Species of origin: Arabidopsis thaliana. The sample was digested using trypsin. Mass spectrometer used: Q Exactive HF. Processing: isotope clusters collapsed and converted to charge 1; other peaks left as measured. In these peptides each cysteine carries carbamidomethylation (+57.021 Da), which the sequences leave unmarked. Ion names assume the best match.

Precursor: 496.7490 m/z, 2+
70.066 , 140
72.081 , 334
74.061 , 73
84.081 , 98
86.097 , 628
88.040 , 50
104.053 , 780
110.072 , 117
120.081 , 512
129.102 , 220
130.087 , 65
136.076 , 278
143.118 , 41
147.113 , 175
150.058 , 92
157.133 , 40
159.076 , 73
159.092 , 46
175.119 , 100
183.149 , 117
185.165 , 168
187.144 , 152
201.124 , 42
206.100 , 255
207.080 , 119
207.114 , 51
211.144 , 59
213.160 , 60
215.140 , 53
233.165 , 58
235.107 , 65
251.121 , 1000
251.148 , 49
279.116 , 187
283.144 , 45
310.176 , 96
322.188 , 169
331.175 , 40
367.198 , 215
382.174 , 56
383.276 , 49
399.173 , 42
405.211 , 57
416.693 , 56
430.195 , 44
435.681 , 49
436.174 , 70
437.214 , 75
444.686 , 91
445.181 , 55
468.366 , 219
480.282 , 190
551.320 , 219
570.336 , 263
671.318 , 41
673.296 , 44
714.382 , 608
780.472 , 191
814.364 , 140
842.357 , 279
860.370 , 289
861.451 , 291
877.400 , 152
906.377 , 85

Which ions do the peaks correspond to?
imm(K-NH3) = 84.081, imm(L/I) = 86.097, imm(M) = 104.053, imm(F) = 120.081, y1-H2O = 129.102, y1-NH3 = 130.087, imm(Y) = 136.076, y1 = 147.113, int(YA-CO) = 207.114, int(YA) = 235.107, a2 = 251.121, b2 = 279.116, y2 = 310.176, y3 = 367.198, int(FYA) = 382.174, int(YALG) = 405.211, y4 = 480.282, y5 = 551.320, y6 = 714.382, y7 = 861.451

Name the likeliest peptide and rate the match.
MFYALGYK
Match probability: 99%

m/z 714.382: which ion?
m/z 714.382 corresponds to y6, i.e. the last 6 residues (YALGYK), charge 1+.

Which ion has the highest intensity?
For m/z 251.121, the assignment is a2: the first 2 residues (MF), charge 1+, minus CO.

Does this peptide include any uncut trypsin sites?
Zero missed sites.